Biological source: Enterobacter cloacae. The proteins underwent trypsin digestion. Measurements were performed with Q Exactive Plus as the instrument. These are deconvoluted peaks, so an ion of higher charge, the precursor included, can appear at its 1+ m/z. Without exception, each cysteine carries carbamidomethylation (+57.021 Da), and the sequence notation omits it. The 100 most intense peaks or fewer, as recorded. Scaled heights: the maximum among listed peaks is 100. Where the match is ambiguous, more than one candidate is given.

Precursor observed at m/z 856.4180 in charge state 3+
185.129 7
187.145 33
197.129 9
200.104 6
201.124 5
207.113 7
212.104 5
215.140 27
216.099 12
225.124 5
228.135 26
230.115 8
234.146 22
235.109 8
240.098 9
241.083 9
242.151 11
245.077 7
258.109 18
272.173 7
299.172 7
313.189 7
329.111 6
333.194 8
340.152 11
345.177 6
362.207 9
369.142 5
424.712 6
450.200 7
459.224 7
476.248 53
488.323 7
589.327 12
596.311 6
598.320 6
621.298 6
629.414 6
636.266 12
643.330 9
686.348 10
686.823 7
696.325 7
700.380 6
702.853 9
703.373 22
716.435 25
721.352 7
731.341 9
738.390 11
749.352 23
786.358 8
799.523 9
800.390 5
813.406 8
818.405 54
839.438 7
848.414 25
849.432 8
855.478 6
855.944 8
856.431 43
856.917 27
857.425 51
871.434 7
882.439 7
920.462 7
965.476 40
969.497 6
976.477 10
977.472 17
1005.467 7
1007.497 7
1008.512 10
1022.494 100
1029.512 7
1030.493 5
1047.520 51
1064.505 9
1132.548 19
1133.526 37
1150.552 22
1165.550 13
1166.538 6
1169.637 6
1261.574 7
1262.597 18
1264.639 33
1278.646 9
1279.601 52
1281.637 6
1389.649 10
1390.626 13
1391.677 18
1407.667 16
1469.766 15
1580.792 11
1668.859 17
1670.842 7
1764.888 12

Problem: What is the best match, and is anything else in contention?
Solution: FSSQGEIVQALQEQGFDNINQSK
Probability correct: 0.99

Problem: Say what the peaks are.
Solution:
234.146  y2
362.207  y3
476.248  y4
589.327  y5
703.373  y6
818.405  y7
965.476  y8
1022.494  y9
1150.552  y10
1279.601  y11
1407.667  y12
235.109  b2
450.200  b4
636.266  b6
749.352  b7
848.414  b8
976.477  b9
1047.520  b10
345.177  y3-NH3
459.224  y4-NH3
230.115  y4-NH3++
686.348  y6-NH3
800.390  y7-H2O
1005.467  y9-NH3
1132.548  y10-H2O
1133.526  y10-NH3
1261.574  y11-H2O
1389.649  y12-H2O
1390.626  y12-NH3
731.341  b7-H2O
1029.512  b10-H2O
1030.493  b10-NH3
207.113  a2
721.352  a7
185.129  int. AL
200.104  int. QA
216.099  int. SQ
228.135  int. VQ
240.098  int. QE-H2O
242.151  int. LQ
258.109  int. QE
299.172  int. VQA
313.189  int. QAL

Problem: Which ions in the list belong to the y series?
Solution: y2, y3, y4, y5, y6, y7, y8, y9, y10, y11 and y12.